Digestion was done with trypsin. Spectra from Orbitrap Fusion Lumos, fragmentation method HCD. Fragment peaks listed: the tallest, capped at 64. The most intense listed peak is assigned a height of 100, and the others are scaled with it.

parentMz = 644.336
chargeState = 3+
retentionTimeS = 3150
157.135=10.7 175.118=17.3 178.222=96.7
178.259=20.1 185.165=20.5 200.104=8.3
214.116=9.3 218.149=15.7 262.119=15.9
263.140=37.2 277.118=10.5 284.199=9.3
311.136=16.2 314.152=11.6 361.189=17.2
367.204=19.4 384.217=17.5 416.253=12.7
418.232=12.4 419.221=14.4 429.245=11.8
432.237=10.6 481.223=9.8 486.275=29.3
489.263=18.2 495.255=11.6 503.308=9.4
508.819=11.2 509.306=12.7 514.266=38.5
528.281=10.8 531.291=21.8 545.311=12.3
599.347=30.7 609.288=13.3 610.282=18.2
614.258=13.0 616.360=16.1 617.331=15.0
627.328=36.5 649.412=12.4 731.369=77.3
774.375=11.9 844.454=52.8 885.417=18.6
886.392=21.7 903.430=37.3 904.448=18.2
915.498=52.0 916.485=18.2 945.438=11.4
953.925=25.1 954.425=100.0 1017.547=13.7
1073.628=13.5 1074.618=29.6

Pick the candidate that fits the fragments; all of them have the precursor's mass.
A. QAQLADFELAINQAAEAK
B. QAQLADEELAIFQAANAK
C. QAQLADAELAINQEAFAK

A.

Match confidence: 0.99
Interpreted peaks: 200.104 = b2, 218.149 = y2, 311.136 = b3-NH3, 418.232 = y4, 489.263 = y5, 495.255 = b5-NH3, 609.288 = b6-H2O, 610.282 = b6-NH3, 617.331 = y6, 731.369 = y7, 774.375 = b7, 844.454 = y8, 885.417 = b8-H2O, 886.392 = b8-NH3, 903.430 = b8, 915.498 = y9